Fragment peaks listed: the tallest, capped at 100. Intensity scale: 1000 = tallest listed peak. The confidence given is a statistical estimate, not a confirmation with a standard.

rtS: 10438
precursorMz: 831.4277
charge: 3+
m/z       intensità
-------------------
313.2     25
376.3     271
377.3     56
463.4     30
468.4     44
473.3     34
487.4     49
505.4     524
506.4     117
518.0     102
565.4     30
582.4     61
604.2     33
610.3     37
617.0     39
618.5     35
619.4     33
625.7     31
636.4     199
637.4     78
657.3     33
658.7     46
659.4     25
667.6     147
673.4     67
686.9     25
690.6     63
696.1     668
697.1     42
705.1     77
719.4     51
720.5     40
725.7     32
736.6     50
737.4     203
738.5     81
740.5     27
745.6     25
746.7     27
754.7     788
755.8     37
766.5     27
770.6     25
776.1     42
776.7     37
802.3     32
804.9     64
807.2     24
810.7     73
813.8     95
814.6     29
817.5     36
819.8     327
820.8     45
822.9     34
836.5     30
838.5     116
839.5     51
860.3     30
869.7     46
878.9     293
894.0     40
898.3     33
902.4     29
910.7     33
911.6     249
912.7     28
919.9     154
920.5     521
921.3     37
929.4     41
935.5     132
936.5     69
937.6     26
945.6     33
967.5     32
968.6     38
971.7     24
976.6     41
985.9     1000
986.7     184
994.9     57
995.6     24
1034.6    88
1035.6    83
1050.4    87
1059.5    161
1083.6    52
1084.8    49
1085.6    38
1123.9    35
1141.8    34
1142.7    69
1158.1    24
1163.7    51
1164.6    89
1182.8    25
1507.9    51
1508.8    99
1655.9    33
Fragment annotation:
- 376.3: y1
- 505.4: y2
- 636.4: y3
- 737.4: y4
- 838.5: y5
- 473.3: b3
- 673.4: b5
- 836.5: b6
- 935.5: b7
- 1034.6: b8
- 518.0: b8++
- 1163.7: b9
- 582.4: b9++
- 1507.9: b13
- 754.7: b13++
- 878.9: b15++
- 1059.5: b18++
- 487.4: y2-H2O
- 719.4: y4-H2O
- 667.6: b11-H2O++
- 696.1: b12-H2O++
- 919.9: b16-H2O++
- 985.9: b17-H2O++
- 377.3: y1 M+1
- 506.4: y2 M+1
- 637.4: y3 M+1
- 738.5: y4 M+1
- 839.5: y5 M+1
- 936.5: b7 M+1
Sequence: (+229.16)-DAGAEYVVESTGVFTTMEK(+229.16) [0.99]
Molecular formula: C104[13C]8H176N22[15N]2O37S; Mass error: +2.2 ppm; Matched intensity: 58%; Backbone bonds with an ion: 12 of 18; Protein: Glyceraldehyde-3-phosphate dehydrogenase (GAPDH, P04406); Measured neutral mass: 2491.261 Da

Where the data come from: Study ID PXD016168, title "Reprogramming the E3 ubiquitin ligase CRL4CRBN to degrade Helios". The sample under study is from Homo sapiens. Cleavage enzyme: trypsin. Acquisition details: instrument Orbitrap Fusion Lumos, fragmentation CID. Expect fragment mass errors of up to 0.5 m/z.